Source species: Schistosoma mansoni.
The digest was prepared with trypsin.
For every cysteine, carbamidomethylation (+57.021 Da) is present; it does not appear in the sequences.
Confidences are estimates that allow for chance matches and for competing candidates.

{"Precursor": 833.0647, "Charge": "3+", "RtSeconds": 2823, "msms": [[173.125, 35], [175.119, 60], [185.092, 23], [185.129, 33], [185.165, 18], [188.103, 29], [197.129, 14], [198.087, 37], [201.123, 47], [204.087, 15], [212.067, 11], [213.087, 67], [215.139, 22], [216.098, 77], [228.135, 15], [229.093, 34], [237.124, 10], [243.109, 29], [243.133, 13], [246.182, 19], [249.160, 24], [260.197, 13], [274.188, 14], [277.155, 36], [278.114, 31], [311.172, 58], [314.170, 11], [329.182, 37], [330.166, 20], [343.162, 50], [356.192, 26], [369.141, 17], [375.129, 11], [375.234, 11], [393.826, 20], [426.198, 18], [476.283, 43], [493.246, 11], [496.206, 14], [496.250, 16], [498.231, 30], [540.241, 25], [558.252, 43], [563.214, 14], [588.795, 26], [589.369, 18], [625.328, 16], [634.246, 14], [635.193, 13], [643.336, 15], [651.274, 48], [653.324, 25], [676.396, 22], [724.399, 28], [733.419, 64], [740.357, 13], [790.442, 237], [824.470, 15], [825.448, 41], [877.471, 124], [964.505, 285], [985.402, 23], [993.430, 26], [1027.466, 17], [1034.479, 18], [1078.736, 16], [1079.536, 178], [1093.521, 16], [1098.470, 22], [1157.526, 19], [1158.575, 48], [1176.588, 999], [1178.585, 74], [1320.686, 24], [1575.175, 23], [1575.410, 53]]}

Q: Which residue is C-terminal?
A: R = arginine.

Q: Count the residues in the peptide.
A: Residue count: 24.

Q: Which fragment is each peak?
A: 175.119 (y(1)) | 185.092 (internal-PD-CO) | 188.103 (a(2)) | 197.129 (internal-TI-H2O) | 198.087 (b(2)-H2O) | 201.123 (internal-IS) | 213.087 (internal-PD) | 215.139 (internal-TI) | 216.098 (b(2)) | 228.135 (internal-IN) | 229.093 (internal-NN) | 274.188 (y(2)) | 278.114 (internal-YN) | 311.172 (b(3)-H2O) | 329.182 (b(3)) | 343.162 (internal-IND) | 375.234 (y(3)) | 426.198 (b(4)-NH3) | 476.283 (y(4)) | 540.241 (b(5)-H2O) | 558.252 (b(5)) | 588.795 (y(12)++) | 589.369 (y(5)) | 653.324 (b(6)-H2O) | 676.396 (y(6)) | 733.419 (y(7)) | 740.357 (b(7)-H2O) | 790.442 (y(8)) | 877.471 (y(9)) | 964.505 (y(10)) | 1079.536 (y(11)) | 1158.575 (y(12)-H2O) | 1176.588 (y(12))

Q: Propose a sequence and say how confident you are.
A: NTINDISTYNNAPDSSGGSITTVR - 0.99

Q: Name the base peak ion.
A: You are looking at y(12) at m/z 1176.588, which corresponds to the last 12 residues (PDSSGGSITTVR), charge 1+.

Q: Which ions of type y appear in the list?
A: y1, y2, y3, y4, y5, y6, y7, y8, y9, y10, y11 and y12.

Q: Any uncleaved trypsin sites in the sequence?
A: No.